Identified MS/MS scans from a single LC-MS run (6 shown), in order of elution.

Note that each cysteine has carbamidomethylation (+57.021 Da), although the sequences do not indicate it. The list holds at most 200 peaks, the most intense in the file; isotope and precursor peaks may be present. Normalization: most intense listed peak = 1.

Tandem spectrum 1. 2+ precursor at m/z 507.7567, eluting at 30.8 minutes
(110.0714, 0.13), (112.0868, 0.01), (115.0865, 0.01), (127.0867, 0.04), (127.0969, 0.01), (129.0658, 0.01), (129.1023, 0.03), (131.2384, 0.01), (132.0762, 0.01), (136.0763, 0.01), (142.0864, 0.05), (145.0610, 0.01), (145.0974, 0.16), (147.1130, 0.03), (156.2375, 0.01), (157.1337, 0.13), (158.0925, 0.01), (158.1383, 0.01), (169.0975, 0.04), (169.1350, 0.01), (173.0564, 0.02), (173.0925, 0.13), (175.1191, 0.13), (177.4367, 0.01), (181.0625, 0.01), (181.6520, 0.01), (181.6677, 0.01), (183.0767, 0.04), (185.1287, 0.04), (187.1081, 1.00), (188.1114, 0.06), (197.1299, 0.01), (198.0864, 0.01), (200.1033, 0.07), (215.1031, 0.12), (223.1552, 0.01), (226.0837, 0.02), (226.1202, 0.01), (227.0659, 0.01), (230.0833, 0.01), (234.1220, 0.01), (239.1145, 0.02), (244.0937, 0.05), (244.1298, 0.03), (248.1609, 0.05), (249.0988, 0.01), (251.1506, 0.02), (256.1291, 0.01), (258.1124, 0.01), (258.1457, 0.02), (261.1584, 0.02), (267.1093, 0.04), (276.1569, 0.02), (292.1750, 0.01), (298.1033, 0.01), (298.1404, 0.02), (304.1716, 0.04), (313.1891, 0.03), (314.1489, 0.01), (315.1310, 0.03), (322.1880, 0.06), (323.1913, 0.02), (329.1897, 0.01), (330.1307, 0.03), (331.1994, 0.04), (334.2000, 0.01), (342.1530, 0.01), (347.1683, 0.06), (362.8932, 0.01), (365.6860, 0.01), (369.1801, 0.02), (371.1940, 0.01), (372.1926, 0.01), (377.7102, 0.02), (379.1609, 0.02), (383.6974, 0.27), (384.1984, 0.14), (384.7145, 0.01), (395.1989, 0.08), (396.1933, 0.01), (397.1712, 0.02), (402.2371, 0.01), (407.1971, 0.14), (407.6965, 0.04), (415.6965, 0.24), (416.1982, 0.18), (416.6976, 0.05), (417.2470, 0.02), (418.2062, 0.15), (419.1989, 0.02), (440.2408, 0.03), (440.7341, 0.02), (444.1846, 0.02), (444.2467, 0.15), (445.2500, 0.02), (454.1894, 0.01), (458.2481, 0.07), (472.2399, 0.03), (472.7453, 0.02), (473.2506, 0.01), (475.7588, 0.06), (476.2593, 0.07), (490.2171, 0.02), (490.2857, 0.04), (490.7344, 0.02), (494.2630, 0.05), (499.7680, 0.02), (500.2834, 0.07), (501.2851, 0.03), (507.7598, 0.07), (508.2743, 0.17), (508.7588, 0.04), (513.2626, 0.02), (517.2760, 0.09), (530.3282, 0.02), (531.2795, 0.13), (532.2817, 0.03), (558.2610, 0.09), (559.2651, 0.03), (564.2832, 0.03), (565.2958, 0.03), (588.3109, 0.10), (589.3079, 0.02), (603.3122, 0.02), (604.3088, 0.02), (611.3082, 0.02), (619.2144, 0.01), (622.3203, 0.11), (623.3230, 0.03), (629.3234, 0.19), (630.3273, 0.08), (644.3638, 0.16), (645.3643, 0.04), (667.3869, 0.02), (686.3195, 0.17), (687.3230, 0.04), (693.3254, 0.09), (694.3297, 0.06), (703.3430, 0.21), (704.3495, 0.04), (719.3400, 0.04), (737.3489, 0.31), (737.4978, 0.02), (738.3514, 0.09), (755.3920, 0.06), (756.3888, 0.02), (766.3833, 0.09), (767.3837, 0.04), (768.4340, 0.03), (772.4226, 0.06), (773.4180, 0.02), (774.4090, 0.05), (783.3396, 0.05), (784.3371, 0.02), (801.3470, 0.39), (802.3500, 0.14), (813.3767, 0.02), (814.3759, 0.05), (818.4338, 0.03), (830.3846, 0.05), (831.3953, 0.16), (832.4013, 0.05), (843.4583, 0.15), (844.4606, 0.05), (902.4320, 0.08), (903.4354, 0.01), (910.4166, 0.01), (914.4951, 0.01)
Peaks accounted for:
  383.6974 y6-CH4SO++
  415.6965 y6++
  629.3234 y5-CH4SO+
  416.1982 y6++ iso1
  384.1984 y6-CH4SO++ iso1
  175.1191 y1+
  157.1337 a2+
  110.0714 H immonium
  766.3833 y6-CH4SO+
  693.3254 y5+
  630.3273 y5-CH4SO+ iso1
  500.2834 y4-CH4SO+
  507.7598 prec++
  476.2593 prec-CH4SO++ iso1
  475.7588 prec-CH4SO++
  322.1880 b3+
  347.1683 y5++
  694.3297 y5+ iso1
  830.3846 y6+
  416.6976 y6++ iso2
  767.3837 y6-CH4SO+ iso1
  185.1287 b2+
  440.2408 y7-CH4SO++
  501.2851 y4-CH4SO+ iso1
  472.2399 y7++
  564.2832 y4+
  472.7453 y7++ iso1
  417.2470 y3+
  323.1913 b3+ iso1
  158.0925 y1-NH3+
  226.1202 b4++
  473.2506 y7++ iso2
  112.0868 R-NH3 immonium
  158.1383 a2+ iso1
Candidate: ALHEM[+15.9949]LER, 90%
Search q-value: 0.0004
Taxon: Mycobacterium tuberculosis
Further peaks fit a co-eluting peptide: TAAQLSPAEK (2+, m/z 508.27): y1+ 147.1130, b2+ 173.0925, b3+ 244.1298, y2+ 276.1569, y4+ 444.2467, y5+ 531.2795, y6+ 644.3638, y7+ 772.4226, y8+ 843.4583, y9+ 914.4951

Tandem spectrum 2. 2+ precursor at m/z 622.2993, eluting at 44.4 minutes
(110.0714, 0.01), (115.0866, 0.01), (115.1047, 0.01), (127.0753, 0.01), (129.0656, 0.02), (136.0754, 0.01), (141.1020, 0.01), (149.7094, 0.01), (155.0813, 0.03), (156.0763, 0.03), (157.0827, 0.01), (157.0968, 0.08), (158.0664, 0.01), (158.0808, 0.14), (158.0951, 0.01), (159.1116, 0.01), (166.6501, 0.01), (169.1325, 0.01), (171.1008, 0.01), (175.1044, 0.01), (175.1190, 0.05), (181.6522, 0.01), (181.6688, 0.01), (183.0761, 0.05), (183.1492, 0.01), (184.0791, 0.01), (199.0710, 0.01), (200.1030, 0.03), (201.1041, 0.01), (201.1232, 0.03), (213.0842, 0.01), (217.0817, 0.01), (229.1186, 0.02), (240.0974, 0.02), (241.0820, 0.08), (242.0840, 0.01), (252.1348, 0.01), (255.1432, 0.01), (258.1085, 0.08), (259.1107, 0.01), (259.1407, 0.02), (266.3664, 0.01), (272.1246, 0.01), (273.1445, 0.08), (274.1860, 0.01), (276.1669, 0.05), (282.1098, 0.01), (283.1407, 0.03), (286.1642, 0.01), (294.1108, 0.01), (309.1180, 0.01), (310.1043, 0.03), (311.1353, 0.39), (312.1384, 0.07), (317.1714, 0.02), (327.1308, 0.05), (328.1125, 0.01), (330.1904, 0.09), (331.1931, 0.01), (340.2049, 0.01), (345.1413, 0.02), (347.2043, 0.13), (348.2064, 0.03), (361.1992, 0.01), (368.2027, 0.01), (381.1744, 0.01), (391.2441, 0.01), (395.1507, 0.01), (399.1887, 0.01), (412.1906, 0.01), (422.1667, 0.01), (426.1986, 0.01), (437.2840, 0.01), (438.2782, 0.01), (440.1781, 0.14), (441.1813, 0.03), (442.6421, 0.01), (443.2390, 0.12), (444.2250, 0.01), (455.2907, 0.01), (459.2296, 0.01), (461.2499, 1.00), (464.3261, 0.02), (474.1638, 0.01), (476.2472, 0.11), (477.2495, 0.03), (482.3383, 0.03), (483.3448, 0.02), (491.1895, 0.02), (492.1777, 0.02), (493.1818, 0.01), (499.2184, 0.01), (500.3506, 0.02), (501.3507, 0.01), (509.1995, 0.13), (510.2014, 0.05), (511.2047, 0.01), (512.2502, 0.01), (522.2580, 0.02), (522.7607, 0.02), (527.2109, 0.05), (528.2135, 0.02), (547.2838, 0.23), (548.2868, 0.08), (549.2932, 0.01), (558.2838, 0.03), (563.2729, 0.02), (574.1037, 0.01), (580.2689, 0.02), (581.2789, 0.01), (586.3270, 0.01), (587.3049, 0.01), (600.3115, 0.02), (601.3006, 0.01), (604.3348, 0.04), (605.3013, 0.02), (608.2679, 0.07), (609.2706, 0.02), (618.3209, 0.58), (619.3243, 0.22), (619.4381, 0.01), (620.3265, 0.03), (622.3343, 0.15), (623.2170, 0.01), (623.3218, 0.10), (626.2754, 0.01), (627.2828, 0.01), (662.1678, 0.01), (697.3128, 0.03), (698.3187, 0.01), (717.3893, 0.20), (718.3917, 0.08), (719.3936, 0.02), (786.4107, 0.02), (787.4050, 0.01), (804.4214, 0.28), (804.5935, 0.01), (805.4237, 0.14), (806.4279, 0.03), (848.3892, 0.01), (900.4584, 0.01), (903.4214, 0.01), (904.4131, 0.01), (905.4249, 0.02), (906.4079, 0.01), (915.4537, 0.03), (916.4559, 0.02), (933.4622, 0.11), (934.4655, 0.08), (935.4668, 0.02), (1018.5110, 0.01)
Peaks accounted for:
  618.3209 y6+
  311.1353 b3+
  804.4214 y8+
  547.2838 y5+
  619.3243 y6+ iso1
  717.3893 y7+
  805.4237 y8+ iso1
  440.1781 b4+
  509.1995 b5-H2O+
  347.2043 y3+
  933.4622 y9+
  476.2472 y4+
  718.3917 y7+ iso1
  258.1085 QE internal
  934.4655 y9+ iso1
  548.2868 y5+ iso1
  608.2679 b6-H2O+
  312.1384 b3+ iso1
  527.2109 b5+
  510.2014 b5-H2O+ iso1
  327.1308 QES-H2O internal
  175.1190 y1+
  276.1669 y2+
  183.0761 b2+
  620.3265 y6+ iso2
  283.1407 a3+
  441.1813 b4+ iso1
  200.1030 AQ internal
  915.4537 y9-H2O+
  477.2495 y4+ iso1
  806.4279 y8+ iso2
  155.0813 a2+
  697.3128 b7+
  348.2064 y3+ iso1
  916.4559 y9-H2O+ iso1
  609.2706 b6-H2O+ iso1
  522.2580 y10-H2O++
  240.0974 QE-H2O internal
  935.4668 y9+ iso2
  528.2135 b5+ iso1
  719.3936 y7+ iso2
  522.7607 y10-H2O++ iso1
  786.4107 y8-H2O+
  345.1413 QES internal
  259.1407 y2-NH3+
  600.3115 y6-H2O+
  259.1107 QE internal iso1
  422.1667 b4-H2O+
  199.0710 ES-H2O internal
  294.1108 b3-NH3+
  272.1246 AAE internal
  698.3187 b7+ iso1
  158.0951 y1-NH3+
  626.2754 b6+
  217.0817 ES internal
  549.2932 y5+ iso2
  601.3006 y6-NH3+
  499.2184 a5+
  511.2047 b5-H2O+ iso2
  201.1041 AQ internal iso1
  184.0791 b2+ iso1
Candidate: [-17.0265]-QAQESVAAEATR, 99%
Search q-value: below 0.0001
Taxon: Mycobacterium tuberculosis

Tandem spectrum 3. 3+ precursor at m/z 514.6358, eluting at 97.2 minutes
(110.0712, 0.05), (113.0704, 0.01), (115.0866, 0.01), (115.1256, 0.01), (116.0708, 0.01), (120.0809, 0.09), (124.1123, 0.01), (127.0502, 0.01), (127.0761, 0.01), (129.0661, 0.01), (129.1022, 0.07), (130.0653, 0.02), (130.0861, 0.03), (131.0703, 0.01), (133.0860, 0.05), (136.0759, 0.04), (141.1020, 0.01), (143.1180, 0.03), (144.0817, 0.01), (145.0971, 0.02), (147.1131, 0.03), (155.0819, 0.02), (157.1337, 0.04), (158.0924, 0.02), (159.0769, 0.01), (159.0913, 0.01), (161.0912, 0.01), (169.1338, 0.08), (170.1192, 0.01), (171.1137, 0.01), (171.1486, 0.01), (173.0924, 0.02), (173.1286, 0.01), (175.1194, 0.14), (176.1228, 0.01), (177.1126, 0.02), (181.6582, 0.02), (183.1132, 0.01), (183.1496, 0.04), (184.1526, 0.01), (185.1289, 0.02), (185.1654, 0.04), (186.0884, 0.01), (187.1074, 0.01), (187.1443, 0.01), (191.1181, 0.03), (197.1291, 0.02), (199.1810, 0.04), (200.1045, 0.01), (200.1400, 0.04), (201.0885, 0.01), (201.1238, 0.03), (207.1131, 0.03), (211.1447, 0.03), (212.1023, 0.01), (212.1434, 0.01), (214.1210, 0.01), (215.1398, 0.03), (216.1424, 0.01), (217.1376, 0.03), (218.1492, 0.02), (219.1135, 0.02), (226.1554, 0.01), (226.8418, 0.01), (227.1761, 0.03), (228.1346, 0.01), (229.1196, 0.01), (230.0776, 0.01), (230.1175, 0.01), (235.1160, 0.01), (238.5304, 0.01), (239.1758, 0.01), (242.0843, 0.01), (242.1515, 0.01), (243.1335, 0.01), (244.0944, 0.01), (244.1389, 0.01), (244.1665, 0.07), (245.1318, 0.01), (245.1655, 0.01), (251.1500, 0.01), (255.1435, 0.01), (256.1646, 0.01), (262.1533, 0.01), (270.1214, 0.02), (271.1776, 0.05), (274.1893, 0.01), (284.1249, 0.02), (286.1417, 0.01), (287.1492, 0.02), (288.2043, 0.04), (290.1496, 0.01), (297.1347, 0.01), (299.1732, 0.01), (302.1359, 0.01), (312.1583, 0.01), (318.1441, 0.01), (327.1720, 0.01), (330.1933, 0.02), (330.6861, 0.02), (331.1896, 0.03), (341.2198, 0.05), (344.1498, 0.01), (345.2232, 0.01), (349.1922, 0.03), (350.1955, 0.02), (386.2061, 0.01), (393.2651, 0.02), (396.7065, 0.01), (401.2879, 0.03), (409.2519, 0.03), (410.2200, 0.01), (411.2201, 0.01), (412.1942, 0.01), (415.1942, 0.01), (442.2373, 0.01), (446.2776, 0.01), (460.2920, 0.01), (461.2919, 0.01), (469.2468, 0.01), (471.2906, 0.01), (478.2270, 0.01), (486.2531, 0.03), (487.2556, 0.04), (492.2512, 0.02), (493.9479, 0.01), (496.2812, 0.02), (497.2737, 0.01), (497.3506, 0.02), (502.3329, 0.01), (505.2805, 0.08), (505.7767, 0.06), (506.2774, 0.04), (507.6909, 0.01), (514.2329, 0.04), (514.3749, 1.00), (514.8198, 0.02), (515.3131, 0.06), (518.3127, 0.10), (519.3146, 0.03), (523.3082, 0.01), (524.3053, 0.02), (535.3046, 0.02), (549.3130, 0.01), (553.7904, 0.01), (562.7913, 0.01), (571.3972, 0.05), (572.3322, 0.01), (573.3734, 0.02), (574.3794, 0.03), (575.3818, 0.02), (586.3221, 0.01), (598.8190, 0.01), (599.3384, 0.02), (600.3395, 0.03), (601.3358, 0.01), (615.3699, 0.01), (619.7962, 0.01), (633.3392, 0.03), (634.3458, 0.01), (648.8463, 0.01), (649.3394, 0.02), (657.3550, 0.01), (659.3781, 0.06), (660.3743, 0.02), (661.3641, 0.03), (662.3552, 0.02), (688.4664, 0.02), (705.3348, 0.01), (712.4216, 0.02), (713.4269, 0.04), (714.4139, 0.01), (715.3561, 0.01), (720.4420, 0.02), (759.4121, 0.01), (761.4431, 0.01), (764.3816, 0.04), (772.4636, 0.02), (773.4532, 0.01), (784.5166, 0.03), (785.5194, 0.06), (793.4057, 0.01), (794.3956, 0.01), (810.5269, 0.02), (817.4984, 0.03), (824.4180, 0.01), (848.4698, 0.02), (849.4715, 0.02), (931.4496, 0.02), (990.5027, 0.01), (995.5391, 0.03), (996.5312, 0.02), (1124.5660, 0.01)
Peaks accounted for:
  244.1665 y2+
  129.1022 y1-H2O+
  659.3781 y7+
  487.2556 b5+
  147.1131 y1+
  130.0861 y1-NH3+
  330.1933 y7++
  712.4216 y15-NH3++
  772.4636 y8+
  657.3550 b7+
  469.2468 b5-H2O+
  226.1554 y2-H2O+
  586.3221 b6+
  471.2906 y5+
  161.0912 a2+
Candidate: TSAQVVALISTGGLPK, 90%
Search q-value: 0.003
Taxon: Mycobacterium tuberculosis
Further peaks fit a co-eluting peptide: LMTAEFSKDPVFR (3+, m/z 514.27): y1+ 175.1194, b2+ 245.1318, y4+ 518.3127, y5+ 633.3392, y7+ 848.4698, y8+ 995.5391

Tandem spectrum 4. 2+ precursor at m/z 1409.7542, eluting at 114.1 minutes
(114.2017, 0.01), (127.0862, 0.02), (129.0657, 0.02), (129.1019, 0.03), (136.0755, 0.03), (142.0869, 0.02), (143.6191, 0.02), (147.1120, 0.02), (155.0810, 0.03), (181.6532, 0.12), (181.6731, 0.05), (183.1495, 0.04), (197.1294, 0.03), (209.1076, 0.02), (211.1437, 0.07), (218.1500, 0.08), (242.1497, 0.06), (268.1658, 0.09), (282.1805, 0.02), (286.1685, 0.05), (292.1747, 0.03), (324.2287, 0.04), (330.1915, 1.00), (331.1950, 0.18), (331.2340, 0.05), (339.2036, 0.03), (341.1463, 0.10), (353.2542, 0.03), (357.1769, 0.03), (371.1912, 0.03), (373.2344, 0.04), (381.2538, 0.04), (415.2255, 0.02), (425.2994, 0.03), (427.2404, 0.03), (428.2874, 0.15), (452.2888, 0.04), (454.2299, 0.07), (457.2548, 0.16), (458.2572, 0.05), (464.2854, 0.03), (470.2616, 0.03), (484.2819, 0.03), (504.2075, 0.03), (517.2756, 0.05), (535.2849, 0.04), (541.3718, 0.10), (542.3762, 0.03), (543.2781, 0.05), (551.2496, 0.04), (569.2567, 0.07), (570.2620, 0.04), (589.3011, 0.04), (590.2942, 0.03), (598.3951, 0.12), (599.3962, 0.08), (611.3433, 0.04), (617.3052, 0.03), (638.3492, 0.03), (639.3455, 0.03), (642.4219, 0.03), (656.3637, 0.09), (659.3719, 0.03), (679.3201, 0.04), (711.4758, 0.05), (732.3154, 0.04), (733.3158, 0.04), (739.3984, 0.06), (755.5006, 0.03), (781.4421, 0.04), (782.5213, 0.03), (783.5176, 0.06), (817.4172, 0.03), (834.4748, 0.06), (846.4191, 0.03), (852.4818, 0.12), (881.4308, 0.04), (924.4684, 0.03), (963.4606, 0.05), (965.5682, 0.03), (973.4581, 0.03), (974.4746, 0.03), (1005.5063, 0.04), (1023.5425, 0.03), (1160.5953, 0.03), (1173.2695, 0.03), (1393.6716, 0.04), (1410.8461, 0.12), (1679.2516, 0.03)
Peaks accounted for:
  598.3951 y6+
  541.3718 y5+
  218.1500 y2+
  599.3962 y6+ iso1
  711.4758 y7+
  331.2340 y3+
  732.3154 b7+
  733.3158 b7+ iso1
  589.3011 a6+
  782.5213 y8+
  504.2075 b5+
  129.1019 y1-H2O+
  542.3762 y5+ iso1
  973.4581 b9+
  136.0755 Y immonium
  617.3052 b6+
  147.1120 y1+
Candidate: YPGGEIDLQIVHATEGADGIALGPLLAK, 90%
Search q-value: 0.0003
Taxon: Mycobacterium tuberculosis

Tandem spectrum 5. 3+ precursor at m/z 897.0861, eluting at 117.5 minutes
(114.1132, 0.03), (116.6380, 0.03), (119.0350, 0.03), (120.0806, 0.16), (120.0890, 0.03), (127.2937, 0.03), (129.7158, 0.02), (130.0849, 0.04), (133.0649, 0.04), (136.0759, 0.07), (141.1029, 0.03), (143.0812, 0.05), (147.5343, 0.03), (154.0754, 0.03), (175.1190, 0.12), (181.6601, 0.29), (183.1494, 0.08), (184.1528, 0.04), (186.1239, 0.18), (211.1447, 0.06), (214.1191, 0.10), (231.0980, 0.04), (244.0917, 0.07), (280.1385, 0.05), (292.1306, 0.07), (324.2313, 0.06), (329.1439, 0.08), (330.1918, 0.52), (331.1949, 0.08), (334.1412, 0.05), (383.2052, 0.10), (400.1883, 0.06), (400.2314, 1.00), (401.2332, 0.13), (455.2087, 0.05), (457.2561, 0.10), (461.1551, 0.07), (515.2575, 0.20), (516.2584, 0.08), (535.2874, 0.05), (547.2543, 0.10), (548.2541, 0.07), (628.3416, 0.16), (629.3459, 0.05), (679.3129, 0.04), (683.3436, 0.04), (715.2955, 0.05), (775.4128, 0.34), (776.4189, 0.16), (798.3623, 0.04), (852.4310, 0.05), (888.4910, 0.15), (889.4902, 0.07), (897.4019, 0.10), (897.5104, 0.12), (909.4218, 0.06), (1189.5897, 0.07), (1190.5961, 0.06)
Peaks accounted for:
  400.2314 y3+
  775.4128 y6+
  515.2575 y4+
  186.1239 a2+
  120.0806 F immonium
  776.4189 y6+ iso1
  628.3416 y5+
  888.4910 y7+
  401.2332 y3+ iso1
  175.1190 y1+
  383.2052 y3-NH3+
  214.1191 b2+
  547.2543 b5+
  516.2584 y4+ iso1
  329.1439 b3+
  461.1551 TEDD internal
  292.1306 YQ internal
  889.4902 y7+ iso1
  136.0759 Y immonium
  1189.5897 y10+
  1190.5961 y10+ iso1
  909.4218 b8+
  400.1883 b4+
  629.3459 y5+ iso1
  334.1412 DAF internal
  231.0980 TE internal
Candidate: NVDAFYQAFDVTEDDALFLDPQR, 99%
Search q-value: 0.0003
Taxon: Mycobacterium tuberculosis

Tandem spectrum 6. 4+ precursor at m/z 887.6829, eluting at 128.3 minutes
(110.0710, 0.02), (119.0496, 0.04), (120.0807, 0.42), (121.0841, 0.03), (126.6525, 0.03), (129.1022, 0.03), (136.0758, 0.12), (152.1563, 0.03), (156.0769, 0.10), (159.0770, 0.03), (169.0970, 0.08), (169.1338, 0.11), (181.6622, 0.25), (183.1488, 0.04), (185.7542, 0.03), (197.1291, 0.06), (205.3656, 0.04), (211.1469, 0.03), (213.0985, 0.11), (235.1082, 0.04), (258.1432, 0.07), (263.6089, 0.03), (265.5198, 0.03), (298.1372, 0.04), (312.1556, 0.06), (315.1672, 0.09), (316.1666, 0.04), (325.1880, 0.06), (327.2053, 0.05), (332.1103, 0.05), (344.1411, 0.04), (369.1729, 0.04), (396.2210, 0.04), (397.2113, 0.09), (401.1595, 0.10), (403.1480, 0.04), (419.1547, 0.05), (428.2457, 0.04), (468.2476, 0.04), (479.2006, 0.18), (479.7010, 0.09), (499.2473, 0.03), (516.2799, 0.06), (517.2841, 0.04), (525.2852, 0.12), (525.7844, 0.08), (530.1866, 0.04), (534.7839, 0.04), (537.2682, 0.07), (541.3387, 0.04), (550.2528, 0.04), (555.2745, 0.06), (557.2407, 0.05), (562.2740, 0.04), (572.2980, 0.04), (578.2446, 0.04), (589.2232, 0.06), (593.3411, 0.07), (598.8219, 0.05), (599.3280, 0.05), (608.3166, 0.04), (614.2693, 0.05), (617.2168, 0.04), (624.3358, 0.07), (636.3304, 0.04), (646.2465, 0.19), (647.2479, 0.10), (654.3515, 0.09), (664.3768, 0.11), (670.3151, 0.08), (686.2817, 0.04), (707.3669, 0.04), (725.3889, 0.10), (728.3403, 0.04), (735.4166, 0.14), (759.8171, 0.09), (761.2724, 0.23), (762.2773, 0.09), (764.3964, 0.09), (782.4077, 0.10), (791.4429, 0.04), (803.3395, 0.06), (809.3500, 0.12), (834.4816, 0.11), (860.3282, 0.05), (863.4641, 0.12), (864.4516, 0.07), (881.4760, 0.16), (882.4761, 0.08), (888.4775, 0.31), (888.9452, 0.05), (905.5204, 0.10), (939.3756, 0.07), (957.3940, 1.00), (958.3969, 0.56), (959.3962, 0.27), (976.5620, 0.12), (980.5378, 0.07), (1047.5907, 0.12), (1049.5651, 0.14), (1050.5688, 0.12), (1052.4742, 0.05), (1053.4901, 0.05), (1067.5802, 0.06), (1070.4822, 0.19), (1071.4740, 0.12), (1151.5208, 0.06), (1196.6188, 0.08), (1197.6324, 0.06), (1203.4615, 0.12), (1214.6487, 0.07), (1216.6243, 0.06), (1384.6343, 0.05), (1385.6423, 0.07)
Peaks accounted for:
  957.3940 y10+
  958.3969 y10+ iso1
  120.0807 F immonium
  959.3962 y10+ iso2
  761.2724 y8+
  646.2465 y7+
  1070.4822 y11+
  479.2006 y10++
  881.4760 b10+
  1049.5651 b12-H2O+
  136.0758 Y immonium
  1050.5688 b12-H2O+ iso1
  863.4641 b10-H2O+
  169.1338 PV-CO internal
  213.0985 y2+
  647.2479 y7+ iso1
  156.0769 y1+
  725.3889 b8+
  401.1595 y4+
  782.4077 b9+
  654.3515 b7+
  397.2113 PAEV internal
  762.2773 y8+ iso1
  764.3964 b9-H2O+
  479.7010 y10++ iso1
  315.1672 SGAV internal
  1196.6188 b13-H2O+
  882.4761 b10+ iso1
  169.0970 PA internal
  258.1432 b3+
  537.2682 b6-H2O+
  939.3756 y10-H2O+
  980.5378 b11+
  1385.6423 y15+ iso1
  1214.6487 b13+
  1151.5208 y12-H2O+
  197.1291 PV internal
  555.2745 b6+
  1067.5802 b12+
  312.1556 PVD internal
  589.2232 y6+
  1197.6324 b13-H2O+ iso1
  1384.6343 y15+
  1052.4742 y11-H2O+
  332.1103 SED internal
  327.2053 VAGV internal
  557.2407 PVDGGM internal
  860.3282 y9+
  403.1480 ASED internal
  636.3304 b7-H2O+
  468.2476 PAEVA internal
  707.3669 b8-H2O+
  235.1082 SF internal
  344.1411 y3+
  183.1488 IP-CO internal
  159.0770 GT internal
  211.1469 IP internal
  129.1022 a2+
  121.0841 F immonium iso1
  110.0710 H immonium
Candidate: VGTPAEVAGVVSFLASEDASYISGAVIPVDGGMGMGH, 99%
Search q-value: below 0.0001
Taxon: Mycobacterium tuberculosis

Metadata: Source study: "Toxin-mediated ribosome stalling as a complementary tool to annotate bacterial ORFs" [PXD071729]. Organism: Mycobacterium tuberculosis H37Rv. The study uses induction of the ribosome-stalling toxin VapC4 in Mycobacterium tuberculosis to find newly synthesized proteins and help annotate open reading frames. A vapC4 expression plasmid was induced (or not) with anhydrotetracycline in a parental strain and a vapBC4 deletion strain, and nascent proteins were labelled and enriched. Digestion of the proteins employed trypsin. For these measurements the instrument was Orbitrap Eclipse.